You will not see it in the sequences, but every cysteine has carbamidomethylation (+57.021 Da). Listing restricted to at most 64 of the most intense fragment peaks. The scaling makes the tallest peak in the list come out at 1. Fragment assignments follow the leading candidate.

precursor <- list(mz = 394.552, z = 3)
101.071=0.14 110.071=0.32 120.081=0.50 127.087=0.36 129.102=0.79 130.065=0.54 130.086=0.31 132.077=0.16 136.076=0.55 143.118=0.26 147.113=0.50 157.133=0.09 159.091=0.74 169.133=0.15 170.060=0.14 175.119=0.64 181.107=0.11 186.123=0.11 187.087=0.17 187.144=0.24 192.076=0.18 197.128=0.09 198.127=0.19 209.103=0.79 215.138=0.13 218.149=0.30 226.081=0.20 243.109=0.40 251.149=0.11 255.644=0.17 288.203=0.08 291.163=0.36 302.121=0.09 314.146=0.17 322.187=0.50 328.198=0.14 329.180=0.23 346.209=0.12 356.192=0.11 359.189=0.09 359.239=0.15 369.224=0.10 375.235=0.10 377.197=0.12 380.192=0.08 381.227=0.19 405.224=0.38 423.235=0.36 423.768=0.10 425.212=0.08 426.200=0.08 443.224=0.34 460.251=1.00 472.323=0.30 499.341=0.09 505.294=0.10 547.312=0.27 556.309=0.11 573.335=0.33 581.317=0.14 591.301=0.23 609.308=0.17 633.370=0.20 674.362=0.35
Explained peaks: 147.11: y1 +K, 218.15: y2 +A, 346.21: y3 +Q, 460.25: y4 +N, 573.34: y5 +L, 209.10: b2 +AH, 322.19: b3 +L, 423.24: b4 +T, 609.31: b5 +W, 129.10: y1-H2O, 130.09: y1-NH3, 328.20: y3-H2O, 329.18: y3-NH3, 443.22: y4-NH3, 556.31: y5-NH3, 405.22: b4-H2O, 591.30: b5-H2O, 181.11: a2, 581.32: a5, 187.14: internal-LT-CO, 197.13: internal-LT-H2O, 215.14: internal-LT, 243.11: internal-NQ, 251.15: internal-HL, 314.15: internal-NQA, 356.19: internal-LNQ, 101.07: Q immonium, 110.07: H immonium, 159.09: W immonium
Rank 1: AHLTWLNQAK 0.99
Elemental formula: C54H84N16O14
Bonds covered: 8 of 9
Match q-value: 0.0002
Protein: Ecto-ADP-ribosyltransferase 4 (Art4, Q9CRA0)
Location: 79-88
Taxon: Mus musculus
Order not fixed by the main ion series: A1-H2

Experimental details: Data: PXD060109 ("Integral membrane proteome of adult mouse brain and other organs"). Sample source (organism): Mus musculus. Sample conditions: genotype: wild type; material: lung; extract: integral membrane fraction (carbonate-extracted); time: adult. Digestion enzyme: trypsin.